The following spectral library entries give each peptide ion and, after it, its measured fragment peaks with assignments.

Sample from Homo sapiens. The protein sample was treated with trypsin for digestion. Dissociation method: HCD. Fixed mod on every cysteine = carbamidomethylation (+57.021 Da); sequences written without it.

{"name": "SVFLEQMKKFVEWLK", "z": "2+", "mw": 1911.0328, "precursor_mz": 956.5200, "x": [120.081, 129.103, 147.113, 159.113, 187.108, 233.165, 260.197, 261.160, 289.155, 334.177, 446.277, 447.263, 551.259, 575.324, 576.311, 589.257, 616.294, 664.341, 674.396, 704.360, 714.435, 733.892, 736.331, 745.401, 758.412, 779.370, 779.954, 789.936, 790.448, 812.927, 821.459, 836.997, 846.459, 863.473, 869.478, 878.430, 883.471, 883.977, 903.479, 948.022, 949.555, 950.545, 951.034, 1004.523, 1008.546, 1045.565, 1077.636, 1091.600, 1110.583, 1133.571, 1195.508, 1201.686, 1208.694, 1209.681, 1234.629, 1308.615, 1319.705, 1336.755, 1337.730, 1338.714, 1404.726, 1465.810, 1466.781, 1467.762], "height": [60, 28, 24, 36, 48, 20, 40, 19, 11, 100, 56, 26, 21, 30, 27, 16, 18, 17, 22, 21, 11, 16, 16, 11, 27, 23, 42, 33, 32, 11, 34, 17, 15, 65, 11, 43, 16, 22, 59, 23, 34, 21, 17, 65, 28, 20, 28, 18, 10, 34, 25, 19, 32, 21, 52, 10, 29, 26, 41, 17, 21, 35, 63, 26], "ann": ["imm(F)", "y1-H2O", "y1", "a2", "b2", "internal FL-CO", "y2", "internal FL", "", "b3", "y3", "b4", "", "y4", "b5", "", "", "", "y5", "b6", "", "b12²⁺", "", "", "", "", "", "y12²⁺", "", "", "y6", "", "", "y13²⁺", "", "", "b14²⁺", "b14²⁺ M+1", "", "precursor-NH3²⁺", "y7", "", "", "", "", "", "y8", "b9", "", "", "", "", "y9", "", "", "", "b11-H2O", "y10", "b11", "", "", "y11", "b12", ""]}
How sure: firm

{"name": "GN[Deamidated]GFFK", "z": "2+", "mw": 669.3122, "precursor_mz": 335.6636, "x": [120.081, 127.041, 127.050, 129.102, 130.078, 130.086, 145.061, 147.113, 149.023, 155.045, 164.093, 173.056, 175.119, 177.102, 184.071, 185.055, 205.098, 213.991, 221.128, 230.076, 231.147, 232.003, 244.164, 249.638, 255.989, 267.148, 274.118, 274.183, 274.940, 275.097, 276.171, 277.154, 278.178, 289.636, 292.126, 294.181, 295.145, 298.146, 302.112, 305.954, 305.989, 307.152, 307.976, 309.144, 313.126, 318.049, 320.124, 326.703, 331.140, 349.150, 359.133, 385.220, 433.184, 439.196, 441.249, 480.956, 496.219, 498.271, 556.349, 559.346, 578.259, 595.286, 613.296, 624.424], "height": [60, 1, 25, 30, 2, 25, 16, 45, 10, 4, 2, 41, 2, 13, 2, 2, 8, 2, 2, 4, 2, 2, 1, 5, 6, 6, 25, 1, 1, 1, 11, 2, 2, 2, 2, 90, 3, 2, 4, 1, 2, 24, 3, 2, 1, 2, 7, 1, 24, 5, 1, 1, 2, 2, 34, 1, 2, 100, 1, 4, 1, 21, 14, 1], "ann": ["imm(F)", "", "", "y1-H2O", "", "y1-NH3", "a2", "y1", "", "b2-H2O", "", "b2", "", "internal GF-CO", "", "", "internal GF", "", "", "b3", "", "", "", "y4²⁺", "", "internal FF-CO", "", "", "", "", "y2-H2O", "y2-NH3", "", "", "", "y2", "internal FF", "", "", "", "", "y5²⁺", "", "", "", "", "internal N[Deamidated]GF", "", "", "", "b4-H2O", "", "", "", "y3", "", "", "y4", "", "", "", "", "y5", ""]}
How sure: firm

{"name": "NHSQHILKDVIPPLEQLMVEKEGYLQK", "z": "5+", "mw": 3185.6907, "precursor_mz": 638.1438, "x": [101.071, 110.071, 120.080, 129.102, 147.112, 233.164, 235.081, 252.107, 258.143, 261.158, 302.631, 359.174, 371.188, 390.869, 414.231, 419.904, 423.892, 437.237, 452.255, 456.234, 456.576, 461.586, 493.938, 537.276, 565.293, 572.810, 578.297, 585.802, 586.809, 604.254, 608.337, 612.814, 628.996, 629.345, 634.669, 643.350, 669.357, 678.381, 691.877, 717.320, 724.873, 733.384, 737.380, 770.381, 788.908, 789.400, 791.923, 792.424, 797.905, 809.408, 824.464, 824.964, 826.921, 827.423, 830.422, 848.465, 854.450, 865.472, 902.973, 908.487, 951.498, 994.517, 1093.584, 1224.620], "height": [13, 17, 40, 36, 12, 36, 12, 38, 16, 17, 18, 12, 13, 16, 15, 54, 30, 17, 55, 22, 17, 61, 31, 32, 11, 19, 12, 19, 57, 19, 17, 23, 12, 17, 100, 49, 19, 13, 12, 14, 19, 13, 21, 15, 11, 13, 14, 18, 45, 14, 37, 55, 14, 18, 20, 19, 22, 16, 72, 12, 68, 29, 16, 16], "ann": ["imm(Q)", "imm(H)", "", "y1-H2O", "y1", "", "b2-NH3", "b2", "y2-NH3", "", "b5²⁺", "b6²⁺", "internal LEQ", "", "", "", "", "internal PPLE", "", "", "", "b12³⁺", "b13³⁺", "b9²⁺", "internal PPLEQ", "", "b10-NH3²⁺", "", "b10²⁺", "b5", "y5", "y10²⁺", "", "", "y16³⁺", "b11²⁺", "y11²⁺", "internal PPLEQL", "b12²⁺", "", "y12-NH3²⁺", "y12²⁺", "y6", "", "y13-H2O²⁺", "y13-NH3²⁺", "", "", "y13²⁺", "", "", "", "", "", "b7", "", "y14²⁺", "y7", "y15²⁺", "", "y16²⁺", "y8", "y9", "y10"]}
How sure: firm